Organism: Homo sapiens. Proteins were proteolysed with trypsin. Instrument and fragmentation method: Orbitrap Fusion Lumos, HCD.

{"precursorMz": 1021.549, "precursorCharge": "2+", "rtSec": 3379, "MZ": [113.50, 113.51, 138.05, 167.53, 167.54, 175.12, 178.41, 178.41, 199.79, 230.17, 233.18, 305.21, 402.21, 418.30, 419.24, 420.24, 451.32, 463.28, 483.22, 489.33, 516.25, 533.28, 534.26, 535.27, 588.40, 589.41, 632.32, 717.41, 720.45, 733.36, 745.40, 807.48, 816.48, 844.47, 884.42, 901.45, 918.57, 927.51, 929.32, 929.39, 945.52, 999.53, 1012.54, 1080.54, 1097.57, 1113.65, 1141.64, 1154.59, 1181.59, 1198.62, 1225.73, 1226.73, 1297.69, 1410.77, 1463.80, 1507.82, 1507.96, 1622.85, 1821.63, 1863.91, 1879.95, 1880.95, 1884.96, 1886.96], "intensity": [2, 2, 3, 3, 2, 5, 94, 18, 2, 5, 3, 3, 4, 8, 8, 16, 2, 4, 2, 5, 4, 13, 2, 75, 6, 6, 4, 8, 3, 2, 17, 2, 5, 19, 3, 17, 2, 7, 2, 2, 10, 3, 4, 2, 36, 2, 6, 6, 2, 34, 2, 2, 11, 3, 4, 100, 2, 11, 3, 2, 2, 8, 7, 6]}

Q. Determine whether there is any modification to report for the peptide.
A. Yes. To be listed: a TMTpro tag on the N-terminus.

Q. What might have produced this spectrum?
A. (tmtpro)-DDPLVTPVPAAENPFR
Match probability: 99%

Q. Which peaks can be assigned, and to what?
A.
* 175.12 = y1
* 305.21 = whole tag
* 402.21 = y3-NH3
* 419.24 = y3
* 420.24 = b1
* 483.22 = int PAAEN
* 516.25 = y4-NH3
* 533.28 = y4
* 535.27 = b2
* 632.32 = b3
* 717.41 = a4
* 733.36 = y6
* 745.40 = b4
* 816.48 = a5
* 844.47 = b5
* 884.42 = y8-NH3
* 901.45 = y8
* 927.51 = b6-H2O
* 945.52 = b6
* 1012.54 = precursor-H2O^2
* 1080.54 = y10-NH3
* 1097.57 = y10
* 1113.65 = a8
* 1141.64 = b8
* 1181.59 = y11-NH3
* 1198.62 = y11
* 1297.69 = y12
* 1410.77 = y13
* 1507.82 = y14
* 1622.85 = y15